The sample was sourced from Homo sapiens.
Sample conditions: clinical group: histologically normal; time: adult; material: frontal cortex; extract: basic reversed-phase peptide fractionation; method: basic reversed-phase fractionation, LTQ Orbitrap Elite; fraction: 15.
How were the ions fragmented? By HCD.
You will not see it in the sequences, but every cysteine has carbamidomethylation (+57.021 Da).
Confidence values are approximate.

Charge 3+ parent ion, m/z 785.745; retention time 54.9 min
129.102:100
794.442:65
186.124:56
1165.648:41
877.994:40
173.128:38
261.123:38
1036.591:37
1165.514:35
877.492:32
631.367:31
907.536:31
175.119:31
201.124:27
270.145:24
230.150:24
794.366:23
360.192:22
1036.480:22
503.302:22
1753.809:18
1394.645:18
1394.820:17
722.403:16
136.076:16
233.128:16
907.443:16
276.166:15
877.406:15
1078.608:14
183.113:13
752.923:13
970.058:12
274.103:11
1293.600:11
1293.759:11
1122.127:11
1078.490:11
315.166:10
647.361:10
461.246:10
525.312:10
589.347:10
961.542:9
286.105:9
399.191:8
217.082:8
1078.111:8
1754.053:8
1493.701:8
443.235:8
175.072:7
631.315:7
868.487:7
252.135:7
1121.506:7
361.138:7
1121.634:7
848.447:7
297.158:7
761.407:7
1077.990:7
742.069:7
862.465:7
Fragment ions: 186.12 -> y3-H2O 2+; 173.13 -> a2; 175.12 -> y1; 201.12 -> b2; 270.15 -> b3-H2O; 360.19 -> int PYV; 503.30 -> y4; 136.08 -> Imm-Y; 276.17 -> y2; 183.11 -> b2-H2O; 274.10 -> int SEG; 315.17 -> int EGK; 399.19 -> b4-H2O; 361.14 -> int SSEG; 297.16 -> int EGK-H2O
Proposed sequence: LSSEGKPYVTKEELYQNLTR, probability 60%
Precursor neutral mass: 2354.213 Da